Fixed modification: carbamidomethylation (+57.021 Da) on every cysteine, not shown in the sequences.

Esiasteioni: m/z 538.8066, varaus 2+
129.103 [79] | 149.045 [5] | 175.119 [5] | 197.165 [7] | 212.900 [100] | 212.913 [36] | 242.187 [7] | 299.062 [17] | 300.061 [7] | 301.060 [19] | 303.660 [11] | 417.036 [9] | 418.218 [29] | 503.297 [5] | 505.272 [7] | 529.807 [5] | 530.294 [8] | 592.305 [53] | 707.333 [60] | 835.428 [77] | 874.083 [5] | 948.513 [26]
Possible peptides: {"KIKDSTAASR": "very high"}
Modifications: none
Calculated mass: 1075.5986 Da
Matched intensity: 48%
Source protein: Phosphatidylinositol-binding clathrin assembly protein (PICALM, Q13492)
Species: Homo sapiens
Order taken from the database: T6-S9
Fragment ions:
- 175.119: y1
- 505.272: y5
- 592.305: y6
- 707.333: y7
- 835.428: y8
- 418.218: y8²⁺
- 948.513: y9
- 242.187: b2
- 529.807: precursor-H2O²⁺
- 530.294: precursor-NH3²⁺

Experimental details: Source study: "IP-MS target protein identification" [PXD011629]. The protease used was trypsin. Fragmentation was done with HCD.